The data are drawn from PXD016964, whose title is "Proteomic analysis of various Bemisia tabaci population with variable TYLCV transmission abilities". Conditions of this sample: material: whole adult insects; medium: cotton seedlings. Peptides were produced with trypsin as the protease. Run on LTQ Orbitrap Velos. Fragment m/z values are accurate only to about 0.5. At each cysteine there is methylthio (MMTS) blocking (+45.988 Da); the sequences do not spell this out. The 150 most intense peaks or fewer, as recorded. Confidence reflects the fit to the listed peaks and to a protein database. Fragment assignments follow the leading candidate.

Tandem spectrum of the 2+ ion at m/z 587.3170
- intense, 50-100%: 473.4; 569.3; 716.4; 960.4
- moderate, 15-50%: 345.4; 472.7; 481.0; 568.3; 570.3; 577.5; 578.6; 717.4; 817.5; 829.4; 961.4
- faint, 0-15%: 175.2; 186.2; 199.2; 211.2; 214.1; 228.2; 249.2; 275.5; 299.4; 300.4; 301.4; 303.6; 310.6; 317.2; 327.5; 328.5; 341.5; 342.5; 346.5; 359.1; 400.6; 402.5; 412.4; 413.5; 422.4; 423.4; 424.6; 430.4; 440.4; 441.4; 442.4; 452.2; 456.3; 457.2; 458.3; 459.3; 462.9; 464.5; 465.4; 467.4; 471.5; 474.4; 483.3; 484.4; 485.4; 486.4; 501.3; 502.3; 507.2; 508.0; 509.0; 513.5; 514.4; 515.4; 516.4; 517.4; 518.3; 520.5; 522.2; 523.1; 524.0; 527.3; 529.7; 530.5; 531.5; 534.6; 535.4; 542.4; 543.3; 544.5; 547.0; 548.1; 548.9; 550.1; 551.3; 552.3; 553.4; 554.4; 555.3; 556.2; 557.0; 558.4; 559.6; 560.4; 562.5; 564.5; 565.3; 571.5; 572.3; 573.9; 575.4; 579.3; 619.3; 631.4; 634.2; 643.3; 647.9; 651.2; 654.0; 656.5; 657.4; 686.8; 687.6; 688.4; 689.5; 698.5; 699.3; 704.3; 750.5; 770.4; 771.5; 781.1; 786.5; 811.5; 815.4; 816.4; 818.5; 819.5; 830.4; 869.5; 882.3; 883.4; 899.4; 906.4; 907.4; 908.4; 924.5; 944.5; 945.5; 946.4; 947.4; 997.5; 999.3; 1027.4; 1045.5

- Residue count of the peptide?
  10 residues.

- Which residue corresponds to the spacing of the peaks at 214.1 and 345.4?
  Peak-to-peak difference 131.3; matches methionine (M), residue mass 131.0.

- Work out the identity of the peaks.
  619.3: y5; 716.4: y6; 829.4: y7; 960.4: y8; 481.0: y8++; 530.5: y9++; 214.1: b2; 345.4: b3; 458.3: b4; 899.4: b8; 186.2: a2; 317.2: a3; 578.6: precursor-H2O++; 579.3: precursor-NH3++; 459.3: b4 isotope; 717.4: y6 isotope; 830.4: y7 isotope; 961.4: y8 isotope

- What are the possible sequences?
  NVMLPTNEKK
Chance of being right: 99%
Alternatives: n/a